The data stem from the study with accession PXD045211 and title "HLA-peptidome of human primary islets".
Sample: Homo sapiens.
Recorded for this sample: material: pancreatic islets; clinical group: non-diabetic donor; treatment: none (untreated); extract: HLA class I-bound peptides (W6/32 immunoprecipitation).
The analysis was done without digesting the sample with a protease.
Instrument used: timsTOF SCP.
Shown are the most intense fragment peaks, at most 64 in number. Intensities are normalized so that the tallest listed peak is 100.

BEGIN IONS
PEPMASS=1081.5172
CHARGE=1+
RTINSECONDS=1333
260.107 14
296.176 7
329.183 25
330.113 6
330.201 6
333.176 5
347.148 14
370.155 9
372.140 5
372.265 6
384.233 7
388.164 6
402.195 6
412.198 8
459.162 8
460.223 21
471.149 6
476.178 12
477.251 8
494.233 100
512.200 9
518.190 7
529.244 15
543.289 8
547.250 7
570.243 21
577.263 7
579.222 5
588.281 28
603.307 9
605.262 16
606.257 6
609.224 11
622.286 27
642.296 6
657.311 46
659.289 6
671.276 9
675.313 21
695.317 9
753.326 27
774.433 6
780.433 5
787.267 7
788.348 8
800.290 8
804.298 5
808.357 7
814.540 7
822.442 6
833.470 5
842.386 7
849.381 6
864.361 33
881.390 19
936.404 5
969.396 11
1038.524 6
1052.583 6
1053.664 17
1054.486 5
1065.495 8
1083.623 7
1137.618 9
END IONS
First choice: SLQMQSMEK
Est. probability: 0.99
Other possibilities: none
Modified residues: none | Precursor error: +14.4 ppm | Intensity explained: 46% | Bond coverage: 5 of 8 | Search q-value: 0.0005 | Protein match: Ankyrin repeat domain-containing protein 54 (ANKRD54, Q6NXT1) | Position in protein: 291-299 | Observed mass: 1080.510 Da | Residues the ladder does not order: S1-L2, M7-K9
What each peak is:
494.23: y4
622.29: y5
753.33: y6
881.39: y7
329.18: b3
460.22: b4
588.28: b5
675.31: b6
605.26: y5-NH3
864.36: y7-NH3
788.35: b7-H2O
260.11: internal-QM
388.16: internal-QMQ
476.18: internal-QSME
606.26: y5-NH3+i